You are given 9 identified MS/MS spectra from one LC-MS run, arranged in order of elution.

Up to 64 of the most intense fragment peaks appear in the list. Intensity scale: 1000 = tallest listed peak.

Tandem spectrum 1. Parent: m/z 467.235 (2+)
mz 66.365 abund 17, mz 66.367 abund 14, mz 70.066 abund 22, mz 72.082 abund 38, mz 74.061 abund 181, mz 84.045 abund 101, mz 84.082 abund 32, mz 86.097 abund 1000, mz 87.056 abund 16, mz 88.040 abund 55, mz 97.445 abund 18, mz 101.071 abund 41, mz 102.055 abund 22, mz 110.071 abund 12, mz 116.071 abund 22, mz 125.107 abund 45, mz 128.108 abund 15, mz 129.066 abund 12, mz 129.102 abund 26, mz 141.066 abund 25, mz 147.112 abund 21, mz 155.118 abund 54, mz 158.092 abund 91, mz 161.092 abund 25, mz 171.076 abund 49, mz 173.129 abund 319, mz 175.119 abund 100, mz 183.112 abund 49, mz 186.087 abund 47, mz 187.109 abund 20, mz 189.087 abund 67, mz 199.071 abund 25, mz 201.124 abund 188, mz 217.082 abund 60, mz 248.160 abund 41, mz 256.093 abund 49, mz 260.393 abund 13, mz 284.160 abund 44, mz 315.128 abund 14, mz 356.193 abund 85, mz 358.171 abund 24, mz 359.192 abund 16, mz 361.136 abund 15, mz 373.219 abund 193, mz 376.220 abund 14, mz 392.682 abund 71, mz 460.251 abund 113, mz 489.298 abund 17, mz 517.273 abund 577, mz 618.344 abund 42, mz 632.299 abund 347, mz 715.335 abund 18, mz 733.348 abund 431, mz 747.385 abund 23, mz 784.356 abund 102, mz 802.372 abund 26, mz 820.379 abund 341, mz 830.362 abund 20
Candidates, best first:
1. LSTDGSPTR | very strong
Modified residues: none
Elemental formula: C37H64N12O16
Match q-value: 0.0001
Ions assigned:
mz 66.365 abund 17 = none, mz 66.367 abund 14 = none, mz 70.066 abund 22 = imm P, mz 72.082 abund 38 = none, mz 74.061 abund 181 = imm T, mz 84.045 abund 101 = none, mz 84.082 abund 32 = none, mz 86.097 abund 1000 = imm L/I, mz 87.056 abund 16 = none, mz 88.040 abund 55 = imm D, mz 97.445 abund 18 = none, mz 101.071 abund 41 = none, mz 102.055 abund 22 = none, mz 110.071 abund 12 = none, mz 116.071 abund 22 = none, mz 125.107 abund 45 = none, mz 128.108 abund 15 = none, mz 129.066 abund 12 = none, mz 129.102 abund 26 = none, mz 141.066 abund 25 = none, mz 147.112 abund 21 = none, mz 155.118 abund 54 = none, mz 158.092 abund 91 = y1-NH3, mz 161.092 abund 25 = int. ST-CO, mz 171.076 abund 49 = int. ST-H2O, mz 173.129 abund 319 = a2, mz 175.119 abund 100 = y1, mz 183.112 abund 49 = b2-H2O, mz 186.087 abund 47 = none, mz 187.109 abund 20 = none, mz 189.087 abund 67 = int. ST, mz 199.071 abund 25 = int. TD-H2O, mz 201.124 abund 188 = b2, mz 217.082 abund 60 = int. TD, mz 248.160 abund 41 = none, mz 256.093 abund 49 = none, mz 260.393 abund 13 = none, mz 284.160 abund 44 = b3-H2O, mz 315.128 abund 14 = none, mz 356.193 abund 85 = y3-NH3, mz 358.171 abund 24 = y7-H2O 2+, mz 359.192 abund 16 = none, mz 361.136 abund 15 = int. STDG, mz 373.219 abund 193 = y3, mz 376.220 abund 14 = none, mz 392.682 abund 71 = none, mz 460.251 abund 113 = y4, mz 489.298 abund 17 = none, mz 517.273 abund 577 = y5, mz 618.344 abund 42 = none, mz 632.299 abund 347 = y6, mz 715.335 abund 18 = y7-H2O, mz 733.348 abund 431 = y7, mz 747.385 abund 23 = none, mz 784.356 abund 102 = none, mz 802.372 abund 26 = y8-H2O, mz 820.379 abund 341 = y8, mz 830.362 abund 20 = none

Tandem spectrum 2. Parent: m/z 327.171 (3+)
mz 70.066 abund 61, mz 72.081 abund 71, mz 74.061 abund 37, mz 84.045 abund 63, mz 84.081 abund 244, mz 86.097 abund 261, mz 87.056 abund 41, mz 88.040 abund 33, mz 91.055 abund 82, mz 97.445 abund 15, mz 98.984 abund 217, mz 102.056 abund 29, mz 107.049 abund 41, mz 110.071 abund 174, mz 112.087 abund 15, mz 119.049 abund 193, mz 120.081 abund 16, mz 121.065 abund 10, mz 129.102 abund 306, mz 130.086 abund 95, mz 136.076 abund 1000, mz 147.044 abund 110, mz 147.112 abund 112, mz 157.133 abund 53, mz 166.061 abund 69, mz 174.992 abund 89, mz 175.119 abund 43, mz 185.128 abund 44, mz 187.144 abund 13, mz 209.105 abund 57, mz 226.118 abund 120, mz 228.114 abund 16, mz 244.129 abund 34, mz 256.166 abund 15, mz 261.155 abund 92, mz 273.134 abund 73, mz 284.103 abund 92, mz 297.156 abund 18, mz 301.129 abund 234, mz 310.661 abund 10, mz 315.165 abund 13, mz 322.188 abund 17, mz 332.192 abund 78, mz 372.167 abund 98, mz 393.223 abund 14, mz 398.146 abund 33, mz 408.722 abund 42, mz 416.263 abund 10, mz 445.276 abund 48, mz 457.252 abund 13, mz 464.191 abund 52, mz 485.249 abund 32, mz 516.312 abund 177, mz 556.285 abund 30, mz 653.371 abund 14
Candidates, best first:
1. YYHALANK | very strong
Modified residues: none
Elemental formula: C46H66N12O12
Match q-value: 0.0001
Ions assigned:
mz 70.066 abund 61 = none, mz 72.081 abund 71 = none, mz 74.061 abund 37 = y1 2+, mz 84.045 abund 63 = none, mz 84.081 abund 244 = imm K-NH3, mz 86.097 abund 261 = imm L/I, mz 87.056 abund 41 = imm N, mz 88.040 abund 33 = none, mz 91.055 abund 82 = none, mz 97.445 abund 15 = none, mz 98.984 abund 217 = none, mz 102.056 abund 29 = none, mz 107.049 abund 41 = none, mz 110.071 abund 174 = imm H, mz 112.087 abund 15 = none, mz 119.049 abund 193 = none, mz 120.081 abund 16 = none, mz 121.065 abund 10 = none, mz 129.102 abund 306 = y1-H2O, mz 130.086 abund 95 = y1-NH3, mz 136.076 abund 1000 = imm Y, mz 147.044 abund 110 = none, mz 147.112 abund 112 = y1, mz 157.133 abund 53 = int. AL-CO, mz 166.061 abund 69 = none, mz 174.992 abund 89 = none, mz 175.119 abund 43 = none, mz 185.128 abund 44 = int. AL, mz 187.144 abund 13 = none, mz 209.105 abund 57 = none, mz 226.118 abund 120 = none, mz 228.114 abund 16 = none, mz 244.129 abund 34 = y2-NH3, mz 256.166 abund 15 = int. ALA, mz 261.155 abund 92 = y2, mz 273.134 abund 73 = int. YH-CO, mz 284.103 abund 92 = none, mz 297.156 abund 18 = none, mz 301.129 abund 234 = int. YH, mz 310.661 abund 10 = none, mz 315.165 abund 13 = y3-NH3, mz 322.188 abund 17 = int. HAL, mz 332.192 abund 78 = y3, mz 372.167 abund 98 = int. YHA, mz 393.223 abund 14 = int. HALA, mz 398.146 abund 33 = none, mz 408.722 abund 42 = y7 2+, mz 416.263 abund 10 = none, mz 445.276 abund 48 = y4, mz 457.252 abund 13 = none, mz 464.191 abund 52 = b3, mz 485.249 abund 32 = int. YHAL, mz 516.312 abund 177 = y5, mz 556.285 abund 30 = none, mz 653.371 abund 14 = y6

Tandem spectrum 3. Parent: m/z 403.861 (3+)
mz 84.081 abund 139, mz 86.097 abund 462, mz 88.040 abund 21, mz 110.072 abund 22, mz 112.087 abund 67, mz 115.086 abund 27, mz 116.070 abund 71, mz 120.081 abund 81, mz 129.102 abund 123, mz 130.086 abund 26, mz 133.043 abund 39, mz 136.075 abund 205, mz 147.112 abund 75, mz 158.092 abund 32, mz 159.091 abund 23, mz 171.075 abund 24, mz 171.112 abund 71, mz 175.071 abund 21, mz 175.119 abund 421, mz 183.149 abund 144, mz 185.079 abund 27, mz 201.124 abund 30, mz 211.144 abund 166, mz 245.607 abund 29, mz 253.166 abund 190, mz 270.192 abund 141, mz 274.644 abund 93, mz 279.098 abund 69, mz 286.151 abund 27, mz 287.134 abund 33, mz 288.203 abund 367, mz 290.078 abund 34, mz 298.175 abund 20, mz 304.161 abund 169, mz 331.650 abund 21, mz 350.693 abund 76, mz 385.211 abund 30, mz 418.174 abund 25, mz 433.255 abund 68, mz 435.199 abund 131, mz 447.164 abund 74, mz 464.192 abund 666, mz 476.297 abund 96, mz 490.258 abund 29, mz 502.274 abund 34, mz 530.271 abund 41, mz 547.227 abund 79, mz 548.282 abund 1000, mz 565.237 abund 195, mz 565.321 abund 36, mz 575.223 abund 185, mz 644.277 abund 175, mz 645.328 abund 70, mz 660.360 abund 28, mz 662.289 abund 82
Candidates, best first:
1. LRYDPTC[Carbamidomethyl]ER | very strong
Modified residues: carbamidomethylation on C7
Elemental formula: C50H80N16O17S
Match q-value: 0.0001
Ions assigned:
mz 84.081 abund 139 = none, mz 86.097 abund 462 = imm L/I, mz 88.040 abund 21 = imm D, mz 110.072 abund 22 = none, mz 112.087 abund 67 = imm R-NH3, mz 115.086 abund 27 = none, mz 116.070 abund 71 = none, mz 120.081 abund 81 = none, mz 129.102 abund 123 = none, mz 130.086 abund 26 = none, mz 133.043 abund 39 = imm C(cam), mz 136.075 abund 205 = imm Y, mz 147.112 abund 75 = none, mz 158.092 abund 32 = y1-NH3, mz 159.091 abund 23 = none, mz 171.075 abund 24 = none, mz 171.112 abund 71 = none, mz 175.071 abund 21 = none, mz 175.119 abund 421 = y1, mz 183.149 abund 144 = none, mz 185.079 abund 27 = none, mz 201.124 abund 30 = none, mz 211.144 abund 166 = none, mz 245.607 abund 29 = none, mz 253.166 abund 190 = b2-NH3, mz 270.192 abund 141 = b2, mz 274.644 abund 93 = b4 2+, mz 279.098 abund 69 = int. YD, mz 286.151 abund 27 = y2-H2O, mz 287.134 abund 33 = y2-NH3, mz 288.203 abund 367 = none, mz 290.078 abund 34 = int. C[Carbamidomethyl]E, mz 298.175 abund 20 = none, mz 304.161 abund 169 = y2, mz 331.650 abund 21 = y5 2+, mz 350.693 abund 76 = none, mz 385.211 abund 30 = none, mz 418.174 abund 25 = none, mz 433.255 abund 68 = b3, mz 435.199 abund 131 = int. RYD, mz 447.164 abund 74 = y3-NH3, mz 464.192 abund 666 = y3, mz 476.297 abund 96 = none, mz 490.258 abund 29 = none, mz 502.274 abund 34 = none, mz 530.271 abund 41 = b4-H2O, mz 547.227 abund 79 = y4-H2O, mz 548.282 abund 1000 = b4, mz 565.237 abund 195 = y4, mz 565.321 abund 36 = none, mz 575.223 abund 185 = none, mz 644.277 abund 175 = y5-H2O, mz 645.328 abund 70 = b5, mz 660.360 abund 28 = none, mz 662.289 abund 82 = y5

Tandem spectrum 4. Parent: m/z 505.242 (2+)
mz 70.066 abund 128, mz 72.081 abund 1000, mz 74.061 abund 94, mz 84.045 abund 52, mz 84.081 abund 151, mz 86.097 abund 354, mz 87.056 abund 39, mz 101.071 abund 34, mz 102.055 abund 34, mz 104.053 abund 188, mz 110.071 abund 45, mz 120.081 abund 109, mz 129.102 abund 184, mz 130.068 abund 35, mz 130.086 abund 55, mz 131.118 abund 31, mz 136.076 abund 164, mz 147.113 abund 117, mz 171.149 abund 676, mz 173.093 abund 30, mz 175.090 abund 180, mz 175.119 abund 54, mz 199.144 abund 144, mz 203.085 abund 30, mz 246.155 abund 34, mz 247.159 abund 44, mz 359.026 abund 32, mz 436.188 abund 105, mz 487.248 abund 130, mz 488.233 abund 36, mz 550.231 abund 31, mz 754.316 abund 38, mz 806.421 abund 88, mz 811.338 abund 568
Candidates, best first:
1. VVGGFNC[Carbamidomethyl]EK | very strong
Modified residues: carbamidomethylation on C7
Elemental formula: C43H68N12O14S
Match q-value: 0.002
Ions assigned:
mz 70.066 abund 128 = none, mz 72.081 abund 1000 = imm V, mz 74.061 abund 94 = none, mz 84.045 abund 52 = imm E-H2O, mz 84.081 abund 151 = imm K-NH3, mz 86.097 abund 354 = none, mz 87.056 abund 39 = imm N, mz 101.071 abund 34 = none, mz 102.055 abund 34 = imm E, mz 104.053 abund 188 = none, mz 110.071 abund 45 = none, mz 120.081 abund 109 = imm F, mz 129.102 abund 184 = y1-H2O, mz 130.068 abund 35 = none, mz 130.086 abund 55 = y1-NH3, mz 131.118 abund 31 = none, mz 136.076 abund 164 = none, mz 147.113 abund 117 = y1, mz 171.149 abund 676 = a2, mz 173.093 abund 30 = none, mz 175.090 abund 180 = none, mz 175.119 abund 54 = none, mz 199.144 abund 144 = b2, mz 203.085 abund 30 = none, mz 246.155 abund 34 = none, mz 247.159 abund 44 = none, mz 359.026 abund 32 = none, mz 436.188 abund 105 = y3, mz 487.248 abund 130 = none, mz 488.233 abund 36 = none, mz 550.231 abund 31 = y4, mz 754.316 abund 38 = y6, mz 806.421 abund 88 = none, mz 811.338 abund 568 = y7

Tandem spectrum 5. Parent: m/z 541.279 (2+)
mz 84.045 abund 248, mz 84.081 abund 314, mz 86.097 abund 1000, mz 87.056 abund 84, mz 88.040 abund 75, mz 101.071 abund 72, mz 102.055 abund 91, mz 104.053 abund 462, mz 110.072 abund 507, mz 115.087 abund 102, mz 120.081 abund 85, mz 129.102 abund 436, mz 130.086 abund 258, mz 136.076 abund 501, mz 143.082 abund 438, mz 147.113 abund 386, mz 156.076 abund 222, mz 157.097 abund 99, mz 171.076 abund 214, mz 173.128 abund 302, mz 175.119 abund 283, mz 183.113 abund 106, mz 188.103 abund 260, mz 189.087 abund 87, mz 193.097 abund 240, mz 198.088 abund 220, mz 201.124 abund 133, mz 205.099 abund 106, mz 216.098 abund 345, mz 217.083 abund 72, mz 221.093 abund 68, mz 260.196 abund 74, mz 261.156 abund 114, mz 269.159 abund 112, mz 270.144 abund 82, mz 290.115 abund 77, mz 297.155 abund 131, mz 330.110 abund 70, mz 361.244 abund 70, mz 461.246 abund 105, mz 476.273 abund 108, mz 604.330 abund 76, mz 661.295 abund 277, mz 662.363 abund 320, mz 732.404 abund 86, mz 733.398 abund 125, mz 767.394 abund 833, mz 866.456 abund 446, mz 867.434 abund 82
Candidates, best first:
1. NTVYQDTIK | very strong
Modified residues: none
Elemental formula: C47H76N12O17
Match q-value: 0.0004
Ions assigned:
mz 84.045 abund 248 = imm Q-NH3, mz 84.081 abund 314 = imm K-NH3, mz 86.097 abund 1000 = imm L/I, mz 87.056 abund 84 = a1, mz 88.040 abund 75 = imm D, mz 101.071 abund 72 = imm Q, mz 102.055 abund 91 = none, mz 104.053 abund 462 = none, mz 110.072 abund 507 = none, mz 115.087 abund 102 = none, mz 120.081 abund 85 = none, mz 129.102 abund 436 = y1-H2O, mz 130.086 abund 258 = y1-NH3, mz 136.076 abund 501 = imm Y, mz 143.082 abund 438 = none, mz 147.113 abund 386 = y1, mz 156.076 abund 222 = none, mz 157.097 abund 99 = none, mz 171.076 abund 214 = none, mz 173.128 abund 302 = int. TV-CO, mz 175.119 abund 283 = none, mz 183.113 abund 106 = int. TV-H2O, mz 188.103 abund 260 = a2, mz 189.087 abund 87 = int. DT-CO, mz 193.097 abund 240 = none, mz 198.088 abund 220 = b2-H2O, mz 201.124 abund 133 = int. TV, mz 205.099 abund 106 = none, mz 216.098 abund 345 = b2, mz 217.083 abund 72 = int. DT, mz 221.093 abund 68 = none, mz 260.196 abund 74 = y2, mz 261.156 abund 114 = none, mz 269.159 abund 112 = none, mz 270.144 abund 82 = none, mz 290.115 abund 77 = none, mz 297.155 abund 131 = b3-H2O, mz 330.110 abund 70 = none, mz 361.244 abund 70 = y3, mz 461.246 abund 105 = none, mz 476.273 abund 108 = y4, mz 604.330 abund 76 = y5, mz 661.295 abund 277 = none, mz 662.363 abund 320 = none, mz 732.404 abund 86 = none, mz 733.398 abund 125 = none, mz 767.394 abund 833 = y6, mz 866.456 abund 446 = y7, mz 867.434 abund 82 = none

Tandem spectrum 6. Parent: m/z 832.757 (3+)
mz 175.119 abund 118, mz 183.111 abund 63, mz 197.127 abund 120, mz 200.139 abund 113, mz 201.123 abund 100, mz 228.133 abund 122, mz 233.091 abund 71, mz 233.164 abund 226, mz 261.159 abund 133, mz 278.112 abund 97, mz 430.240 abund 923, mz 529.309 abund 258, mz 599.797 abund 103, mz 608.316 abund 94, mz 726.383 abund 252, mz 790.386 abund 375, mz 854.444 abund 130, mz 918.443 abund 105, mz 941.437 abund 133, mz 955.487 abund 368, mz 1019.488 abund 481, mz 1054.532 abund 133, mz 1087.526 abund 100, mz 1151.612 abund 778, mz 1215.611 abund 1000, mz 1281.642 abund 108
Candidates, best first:
1. LFSSTYQNINIPVTQNM[Oxidation]VPSAR | strong
Modified residues: oxidation on M17
Elemental formula: C109H174N30O35S
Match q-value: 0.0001
Ions assigned:
mz 175.119 abund 118 = y1, mz 183.111 abund 63 = int. VT-H2O, mz 197.127 abund 120 = int. PV, mz 200.139 abund 113 = int. NI-CO, mz 201.123 abund 100 = int. VT, mz 228.133 abund 122 = int. NI, mz 233.091 abund 71 = none, mz 233.164 abund 226 = a2, mz 261.159 abund 133 = b2, mz 278.112 abund 97 = none, mz 430.240 abund 923 = y4, mz 529.309 abund 258 = y5, mz 599.797 abund 103 = y11-NH3 2+, mz 608.316 abund 94 = y11 2+, mz 726.383 abund 252 = y7-CH4SO, mz 790.386 abund 375 = y7, mz 854.444 abund 130 = y8-CH4SO, mz 918.443 abund 105 = y8, mz 941.437 abund 133 = b8, mz 955.487 abund 368 = y9-CH4SO, mz 1019.488 abund 481 = y9, mz 1054.532 abund 133 = b9, mz 1087.526 abund 100 = none, mz 1151.612 abund 778 = y11-CH4SO, mz 1215.611 abund 1000 = y11, mz 1281.642 abund 108 = b11

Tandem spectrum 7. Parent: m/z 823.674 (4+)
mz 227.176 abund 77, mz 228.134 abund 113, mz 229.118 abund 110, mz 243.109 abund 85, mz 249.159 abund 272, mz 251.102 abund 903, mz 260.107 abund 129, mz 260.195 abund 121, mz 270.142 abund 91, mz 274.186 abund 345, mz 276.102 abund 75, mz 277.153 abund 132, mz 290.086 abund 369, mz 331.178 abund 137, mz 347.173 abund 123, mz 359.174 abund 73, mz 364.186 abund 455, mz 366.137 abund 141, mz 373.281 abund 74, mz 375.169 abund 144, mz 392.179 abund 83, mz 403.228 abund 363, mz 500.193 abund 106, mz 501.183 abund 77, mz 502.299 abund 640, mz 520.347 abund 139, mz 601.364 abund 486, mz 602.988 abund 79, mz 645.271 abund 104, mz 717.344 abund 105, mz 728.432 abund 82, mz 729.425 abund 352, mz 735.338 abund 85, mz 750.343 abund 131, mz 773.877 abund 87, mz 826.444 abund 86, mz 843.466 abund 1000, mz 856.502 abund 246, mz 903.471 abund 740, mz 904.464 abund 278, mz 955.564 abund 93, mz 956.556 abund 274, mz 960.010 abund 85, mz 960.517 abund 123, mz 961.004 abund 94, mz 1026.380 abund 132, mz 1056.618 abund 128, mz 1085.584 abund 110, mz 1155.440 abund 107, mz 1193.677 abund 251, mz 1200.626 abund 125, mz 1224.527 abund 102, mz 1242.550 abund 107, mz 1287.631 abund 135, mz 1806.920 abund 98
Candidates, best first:
1. SYIYLDTETSSILPC[Carbamidomethyl]NQIHTVQAHFILK | strong
Modified residues: carbamidomethylation on C15
Elemental formula: C149H231N37O45S
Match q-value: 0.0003
Ions assigned:
mz 227.176 abund 77 = none, mz 228.134 abund 113 = none, mz 229.118 abund 110 = none, mz 243.109 abund 85 = none, mz 249.159 abund 272 = none, mz 251.102 abund 903 = b2, mz 260.107 abund 129 = none, mz 260.195 abund 121 = y2, mz 270.142 abund 91 = none, mz 274.186 abund 345 = none, mz 276.102 abund 75 = none, mz 277.153 abund 132 = none, mz 290.086 abund 369 = none, mz 331.178 abund 137 = none, mz 347.173 abund 123 = none, mz 359.174 abund 73 = none, mz 364.186 abund 455 = b3, mz 366.137 abund 141 = none, mz 373.281 abund 74 = y3, mz 375.169 abund 144 = none, mz 392.179 abund 83 = int. YLD, mz 403.228 abund 363 = none, mz 500.193 abund 106 = int. PC[Carbamidomethyl]NQ, mz 501.183 abund 77 = none, mz 502.299 abund 640 = none, mz 520.347 abund 139 = y4, mz 601.364 abund 486 = none, mz 602.988 abund 79 = none, mz 645.271 abund 104 = none, mz 717.344 abund 105 = none, mz 728.432 abund 82 = y6, mz 729.425 abund 352 = none, mz 735.338 abund 85 = none, mz 750.343 abund 131 = none, mz 773.877 abund 87 = none, mz 826.444 abund 86 = none, mz 843.466 abund 1000 = none, mz 856.502 abund 246 = y7, mz 903.471 abund 740 = y15 2+, mz 904.464 abund 278 = none, mz 955.564 abund 93 = y8, mz 956.556 abund 274 = none, mz 960.010 abund 85 = y16 2+, mz 960.517 abund 123 = y16 2+ M+1, mz 961.004 abund 94 = none, mz 1026.380 abund 132 = none, mz 1056.618 abund 128 = y9, mz 1085.584 abund 110 = none, mz 1155.440 abund 107 = none, mz 1193.677 abund 251 = y10, mz 1200.626 abund 125 = none, mz 1224.527 abund 102 = none, mz 1242.550 abund 107 = b11-H2O, mz 1287.631 abund 135 = none, mz 1806.920 abund 98 = none

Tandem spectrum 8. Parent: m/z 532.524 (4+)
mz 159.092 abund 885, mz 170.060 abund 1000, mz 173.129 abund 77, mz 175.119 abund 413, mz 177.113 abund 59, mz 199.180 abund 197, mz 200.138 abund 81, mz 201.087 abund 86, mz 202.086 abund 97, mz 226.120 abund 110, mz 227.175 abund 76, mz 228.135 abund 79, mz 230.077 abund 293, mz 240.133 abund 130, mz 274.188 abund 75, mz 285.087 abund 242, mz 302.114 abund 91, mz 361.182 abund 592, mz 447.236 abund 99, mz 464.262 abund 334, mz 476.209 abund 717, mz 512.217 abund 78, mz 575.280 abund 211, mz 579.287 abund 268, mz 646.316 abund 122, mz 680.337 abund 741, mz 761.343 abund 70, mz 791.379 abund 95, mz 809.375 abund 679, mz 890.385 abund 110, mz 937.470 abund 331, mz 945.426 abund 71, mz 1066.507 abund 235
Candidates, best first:
1. IILQGSPVVQMAEDAVDGER | strong
Modified residues: none
Elemental formula: C90H151N25O32S
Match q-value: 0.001
Ions assigned:
mz 159.092 abund 885 = none, mz 170.060 abund 1000 = none, mz 173.129 abund 77 = none, mz 175.119 abund 413 = y1, mz 177.113 abund 59 = none, mz 199.180 abund 197 = a2, mz 200.138 abund 81 = none, mz 201.087 abund 86 = none, mz 202.086 abund 97 = none, mz 226.120 abund 110 = none, mz 227.175 abund 76 = b2, mz 228.135 abund 79 = none, mz 230.077 abund 293 = none, mz 240.133 abund 130 = none, mz 274.188 abund 75 = none, mz 285.087 abund 242 = none, mz 302.114 abund 91 = none, mz 361.182 abund 592 = y3, mz 447.236 abund 99 = none, mz 464.262 abund 334 = none, mz 476.209 abund 717 = y4, mz 512.217 abund 78 = none, mz 575.280 abund 211 = y5, mz 579.287 abund 268 = none, mz 646.316 abund 122 = y6, mz 680.337 abund 741 = none, mz 761.343 abund 70 = y7, mz 791.379 abund 95 = none, mz 809.375 abund 679 = none, mz 890.385 abund 110 = y8, mz 937.470 abund 331 = none, mz 945.426 abund 71 = none, mz 1066.507 abund 235 = none

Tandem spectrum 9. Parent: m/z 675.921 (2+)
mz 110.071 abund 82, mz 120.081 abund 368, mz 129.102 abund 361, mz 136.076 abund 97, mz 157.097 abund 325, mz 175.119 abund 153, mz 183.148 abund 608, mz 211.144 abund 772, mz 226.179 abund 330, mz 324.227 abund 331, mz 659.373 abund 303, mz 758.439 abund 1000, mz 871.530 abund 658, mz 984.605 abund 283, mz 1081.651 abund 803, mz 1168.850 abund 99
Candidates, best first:
1. GVLPLIVEELIR | very strong
Modified residues: none
Elemental formula: C63H111N15O17
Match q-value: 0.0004
Ions assigned:
mz 110.071 abund 82 = none, mz 120.081 abund 368 = none, mz 129.102 abund 361 = a2, mz 136.076 abund 97 = none, mz 157.097 abund 325 = b2, mz 175.119 abund 153 = y1, mz 183.148 abund 608 = int. LP-CO, mz 211.144 abund 772 = int. LP, mz 226.179 abund 330 = none, mz 324.227 abund 331 = int. LPL, mz 659.373 abund 303 = y5, mz 758.439 abund 1000 = y6, mz 871.530 abund 658 = y7, mz 984.605 abund 283 = y8, mz 1081.651 abund 803 = y9, mz 1168.850 abund 99 = none

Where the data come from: Proteolytic enzyme: trypsin. The spectra were recorded on Q Exactive Plus.